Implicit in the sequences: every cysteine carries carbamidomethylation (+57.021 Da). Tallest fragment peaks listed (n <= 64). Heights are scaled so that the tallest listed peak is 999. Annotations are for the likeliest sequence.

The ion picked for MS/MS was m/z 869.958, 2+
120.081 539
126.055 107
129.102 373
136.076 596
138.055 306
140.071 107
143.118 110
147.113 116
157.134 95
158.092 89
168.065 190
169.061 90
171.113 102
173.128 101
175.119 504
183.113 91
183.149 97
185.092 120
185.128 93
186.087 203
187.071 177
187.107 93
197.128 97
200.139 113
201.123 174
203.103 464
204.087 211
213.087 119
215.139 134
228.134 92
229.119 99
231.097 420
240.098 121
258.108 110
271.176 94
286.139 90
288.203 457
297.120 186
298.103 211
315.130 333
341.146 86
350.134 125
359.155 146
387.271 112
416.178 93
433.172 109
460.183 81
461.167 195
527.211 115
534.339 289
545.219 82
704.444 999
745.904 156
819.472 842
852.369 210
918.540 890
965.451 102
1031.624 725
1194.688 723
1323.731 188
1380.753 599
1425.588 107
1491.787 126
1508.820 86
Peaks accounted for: imm(F) (120.081); imm(Y) (136.076); GI-CO internal (143.118); y1-NH3 (158.092); GE-H2O internal (169.061); GI internal (171.113); y1 (175.119); QG internal (186.087); GE internal (187.071); a2 (203.103); b2-H2O (213.087); b2 (231.097); EQ-H2O internal (240.098); EQ internal (258.108); y2-NH3 (271.176); DGI internal (286.139); y2 (288.203); EQG-H2O internal (297.120); EQG internal (315.130); b3-H2O (341.146); GEY internal (350.134); b3 (359.155); y3 (387.271); b4 (416.178); b5-H2O (527.211); y4 (534.339); b5 (545.219); y6 (704.444); y13-H2O²⁺ (745.904); y7 (819.472); y8 (918.540); y9 (1031.624); y10 (1194.688); y11 (1323.731); y12 (1380.753); y13-NH3 (1491.787); y13 (1508.820)
Sequence: TEQGEYLVDGIFVLR
Probability: 99%
Modifications: none
Formula: C79H123N19O25
Theoretical neutral mass: 1737.8938 Da
Order not fixed by the main ion series: T1-E2, G10-I11

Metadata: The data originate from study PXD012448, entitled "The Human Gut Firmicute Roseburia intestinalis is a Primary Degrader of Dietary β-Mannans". Species sampled: Roseburia intestinalis L1-82. Sample details: strain: L1-82; genome: PRJNA30005; medium: YCFA with 0.5% glucose; time: mid-exponential phase. Proteins were cut into peptides with trypsin. The peptide ions were fragmented by HCD; the mass spectrometer was Q Exactive.